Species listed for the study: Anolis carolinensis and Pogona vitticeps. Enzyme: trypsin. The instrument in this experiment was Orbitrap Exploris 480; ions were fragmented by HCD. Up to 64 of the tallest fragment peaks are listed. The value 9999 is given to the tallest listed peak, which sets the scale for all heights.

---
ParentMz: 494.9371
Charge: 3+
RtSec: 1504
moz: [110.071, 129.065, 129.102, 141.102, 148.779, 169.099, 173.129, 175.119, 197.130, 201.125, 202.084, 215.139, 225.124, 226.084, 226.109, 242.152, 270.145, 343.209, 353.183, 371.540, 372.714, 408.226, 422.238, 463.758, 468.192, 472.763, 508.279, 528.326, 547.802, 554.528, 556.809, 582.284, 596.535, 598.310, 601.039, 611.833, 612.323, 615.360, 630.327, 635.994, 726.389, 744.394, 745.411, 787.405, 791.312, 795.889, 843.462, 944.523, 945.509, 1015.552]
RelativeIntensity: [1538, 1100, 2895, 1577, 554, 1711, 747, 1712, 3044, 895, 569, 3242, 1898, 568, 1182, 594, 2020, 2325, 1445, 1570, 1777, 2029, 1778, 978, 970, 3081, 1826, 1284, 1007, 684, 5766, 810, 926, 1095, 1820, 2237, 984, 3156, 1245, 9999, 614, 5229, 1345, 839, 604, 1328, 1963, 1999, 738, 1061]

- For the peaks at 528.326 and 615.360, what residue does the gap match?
  Subtraction gives 87.034, which matches the residue mass of serine (S) (87.032).

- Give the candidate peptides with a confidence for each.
  ELQPATVESGKPAR
Confidence: confident, 99%

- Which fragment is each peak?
  141.10 (internal PA-CO), 169.10 (internal PA), 173.13 (internal TV-CO), 175.12 (y1), 201.13 (internal TV), 215.14 (a2), 225.12 (b2-H2O), 242.15 (internal LQ), 270.15 (internal PAT), 343.21 (y3), 353.18 (b3-H2O), 371.54 (y11 3+), 422.24 (y8 2+), 463.76 (y9-H2O 2+), 472.76 (y9 2+), 508.28 (y10 2+), 528.33 (y5), 547.80 (y11-H2O 2+), 556.81 (y11 2+), 611.83 (y12-H2O 2+), 612.32 (y12-NH3 2+), 615.36 (y6), 726.39 (y7-H2O), 744.39 (y7), 843.46 (y8), 944.52 (y9), 1015.55 (y10)